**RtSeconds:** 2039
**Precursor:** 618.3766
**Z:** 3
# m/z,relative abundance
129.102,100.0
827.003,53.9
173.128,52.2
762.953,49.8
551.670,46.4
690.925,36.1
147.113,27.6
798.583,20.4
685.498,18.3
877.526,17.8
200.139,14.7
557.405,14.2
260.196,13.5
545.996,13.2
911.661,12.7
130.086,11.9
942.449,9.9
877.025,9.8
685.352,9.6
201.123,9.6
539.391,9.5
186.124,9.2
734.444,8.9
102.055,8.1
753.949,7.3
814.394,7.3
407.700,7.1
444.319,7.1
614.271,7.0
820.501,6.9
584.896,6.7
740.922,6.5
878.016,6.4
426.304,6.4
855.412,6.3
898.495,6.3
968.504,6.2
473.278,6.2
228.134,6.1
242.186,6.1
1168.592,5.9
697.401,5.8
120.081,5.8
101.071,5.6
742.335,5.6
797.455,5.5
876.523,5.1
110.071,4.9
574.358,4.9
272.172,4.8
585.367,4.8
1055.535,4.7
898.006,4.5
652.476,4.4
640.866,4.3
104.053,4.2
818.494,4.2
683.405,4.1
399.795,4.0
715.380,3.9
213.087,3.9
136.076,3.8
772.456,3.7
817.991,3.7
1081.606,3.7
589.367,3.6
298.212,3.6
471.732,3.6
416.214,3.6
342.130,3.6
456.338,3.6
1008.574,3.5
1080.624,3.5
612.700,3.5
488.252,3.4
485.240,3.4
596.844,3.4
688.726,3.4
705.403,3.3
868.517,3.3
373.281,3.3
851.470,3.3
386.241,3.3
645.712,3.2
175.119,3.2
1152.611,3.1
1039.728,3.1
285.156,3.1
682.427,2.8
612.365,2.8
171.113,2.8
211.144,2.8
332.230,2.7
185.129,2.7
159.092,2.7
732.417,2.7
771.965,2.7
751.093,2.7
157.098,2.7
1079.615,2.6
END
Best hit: SIKGSPDEQLLKLALLK, 0.99
Modifications: none; Molecular formula: C84H149N21O25; Calculated monoisotopic mass: 1852.1033 Da; Precursor error: +2.5 ppm; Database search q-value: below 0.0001; Protein: Ribonuclease R (rnr, B2UQL2); Residues: 531-547; Taxon: Akkermansia muciniphila; Residues whose order the peaks leave open: P6-D7
Fragment assignments: 129.102 -> y1-H2O; 827.003 -> y15 2+; 173.128 -> a2; 762.953 -> y14 2+; 551.670 -> y15 3+; 690.925 -> y12 2+; 147.113 -> y1; 798.583 -> y7; 685.498 -> y6; 557.405 -> y5; 260.196 -> y2; 911.661 -> y8; 130.086 -> y1-NH3; 942.449 -> b9; 685.352 -> b7; 201.123 -> b2; 186.124 -> int KG; 734.444 -> y13 2+; 102.055 -> immonium E; 753.949 -> y14-H2O 2+; 814.394 -> b8; 407.700 -> b8 2+; 444.319 -> y4; 584.896 -> y10 2+; 740.922 -> b14 2+; 426.304 -> y4-H2O; 473.278 -> b5; 228.134 -> b5-H2O 2+; 242.186 -> y2-H2O; 101.071 -> immonium Q; 797.455 -> b15 2+; 1055.535 -> b10; 818.494 -> y15-NH3 2+; 399.795 -> y7 2+; 213.087 -> int PD; 817.991 -> y15-H2O 2+; 589.367 -> y16 3+; 298.212 -> int LAL; 471.732 -> b9 2+; 342.130 -> int PDE; 456.338 -> y8 2+; 612.700 -> prec-NH3 3+; 705.403 -> b13 2+; 373.281 -> y3; 386.241 -> b4; 1039.728 -> y9; 612.365 -> prec-H2O 3+; 185.129 -> int LA; 732.417 -> b14-NH3 2+

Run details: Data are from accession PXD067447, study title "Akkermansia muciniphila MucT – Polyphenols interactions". Material from Akkermansia muciniphila ATCC BAA-835 was analysed. Sample conditions: strain: MucT (ATCC BAA-835); material: cells; medium: basal medium; treatment: vehicle control; time: 12 h. Protein cleavage by trypsin. Instrument used: Orbitrap Exploris 480. Fragmentation used: HCD.